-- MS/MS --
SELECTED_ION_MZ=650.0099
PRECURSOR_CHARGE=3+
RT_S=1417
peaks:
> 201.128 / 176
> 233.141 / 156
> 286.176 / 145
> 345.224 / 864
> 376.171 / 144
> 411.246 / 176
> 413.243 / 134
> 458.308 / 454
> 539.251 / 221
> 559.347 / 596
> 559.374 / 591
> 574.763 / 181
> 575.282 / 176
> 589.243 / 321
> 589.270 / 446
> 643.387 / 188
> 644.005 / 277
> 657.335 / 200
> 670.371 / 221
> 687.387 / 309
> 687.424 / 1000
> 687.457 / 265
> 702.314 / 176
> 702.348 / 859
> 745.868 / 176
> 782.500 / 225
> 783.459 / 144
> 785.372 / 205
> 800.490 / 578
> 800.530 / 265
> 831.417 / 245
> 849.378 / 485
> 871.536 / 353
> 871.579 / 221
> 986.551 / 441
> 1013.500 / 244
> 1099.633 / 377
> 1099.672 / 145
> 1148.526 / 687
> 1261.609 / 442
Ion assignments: y3 +GLR at 345.224, y4 +L at 458.308, y5 +T at 559.347, y6 +Q at 687.424, y7 +L at 800.490, y8 +A at 871.536, y9 +D at 986.551, y10 +L at 1099.633, b5 at 589.270, b6 +L at 702.348, b7 +M[Oxidation] at 849.378, b9 2+ +LD at 539.251, b10 +A at 1148.526, b10 2+ at 574.763, b11 +L at 1261.609, b13 2+ +QT at 745.868, y6-NH3 at 670.371, y7-H2O at 782.500, y7-NH3 at 783.459, b7-CH4SO at 785.372, b9-CH4SO at 1013.500, precursor-H2O 3+ at 644.005, int(LDAL) at 413.243
ID: SRDTELM[Oxidation]LDALQTLGLR [very high, 99%]
Chemical formula: C81H142N24O29S
Calculated mass: 1947.0095 Da
Precursor error: -0.8 ppm
Intensity explained: 71%
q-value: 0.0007
Measured neutral mass: 1947.008 Da
Order not shown by the fragments: S1-E5, G15-R17

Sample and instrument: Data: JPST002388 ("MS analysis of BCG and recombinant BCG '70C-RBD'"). The sample: organism: Mycobacterium bovis BCG; medium: Sauton medium; extract: SDS-PAGE gel band, in-gel trypsin digest. Proteins were digested with trypsin. The peptides were measured on TripleTOF 5600.